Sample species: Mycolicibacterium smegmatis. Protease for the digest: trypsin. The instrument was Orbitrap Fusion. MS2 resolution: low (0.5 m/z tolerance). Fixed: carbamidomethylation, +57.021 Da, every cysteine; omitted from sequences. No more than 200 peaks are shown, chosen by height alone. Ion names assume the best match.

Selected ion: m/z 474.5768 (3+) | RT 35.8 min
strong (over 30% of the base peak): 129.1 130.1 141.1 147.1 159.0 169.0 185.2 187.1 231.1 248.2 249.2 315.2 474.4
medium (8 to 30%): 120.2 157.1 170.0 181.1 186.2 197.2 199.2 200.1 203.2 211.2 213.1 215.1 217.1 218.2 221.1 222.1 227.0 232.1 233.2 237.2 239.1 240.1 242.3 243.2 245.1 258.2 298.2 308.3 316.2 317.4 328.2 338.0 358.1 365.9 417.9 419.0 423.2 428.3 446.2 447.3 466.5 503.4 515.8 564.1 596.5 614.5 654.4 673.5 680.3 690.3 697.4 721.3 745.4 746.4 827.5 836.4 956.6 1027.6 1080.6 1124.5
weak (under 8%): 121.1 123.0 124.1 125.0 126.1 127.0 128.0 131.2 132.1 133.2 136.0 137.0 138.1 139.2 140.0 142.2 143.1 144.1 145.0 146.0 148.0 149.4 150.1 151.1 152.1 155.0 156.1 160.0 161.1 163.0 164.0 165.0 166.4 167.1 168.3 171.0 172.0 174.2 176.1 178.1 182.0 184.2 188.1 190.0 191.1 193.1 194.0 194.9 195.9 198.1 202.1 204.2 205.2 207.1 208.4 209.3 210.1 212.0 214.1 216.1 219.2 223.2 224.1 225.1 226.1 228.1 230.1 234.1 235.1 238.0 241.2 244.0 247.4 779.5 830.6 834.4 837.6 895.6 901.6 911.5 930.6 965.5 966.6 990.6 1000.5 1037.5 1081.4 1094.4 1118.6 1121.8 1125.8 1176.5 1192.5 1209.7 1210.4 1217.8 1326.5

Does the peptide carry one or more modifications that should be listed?
Negative.

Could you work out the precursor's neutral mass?
Applying (m/z − 1.00728) × 3 yields 1420.709 Da.

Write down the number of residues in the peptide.
Number of residues: 12.

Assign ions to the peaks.
immonium F 120.2, y1-H2O 129.1, y1 147.1, a2 185.2, b2 213.1, y2-H2O 258.2, y7 2+ 419.0, y3 423.2, y5 680.3, y6 779.5, y7 836.4, y7 isotope 837.6, y8 965.5, y9 1080.6, y9 isotope 1081.4

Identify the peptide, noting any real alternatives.
* VLEDEGVEKFEK (99%)

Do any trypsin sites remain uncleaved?
After K9; 1 in total.

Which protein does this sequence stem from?
Transaldolase (tal, A0QWX9), residues 342 to 353.

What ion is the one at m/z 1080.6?
m/z 1080.6 corresponds to y9, i.e. the last 9 residues (DEGVEKFEK), charge 1+.

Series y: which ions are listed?
y1, y3, y5, y6, y7, y8 and y9.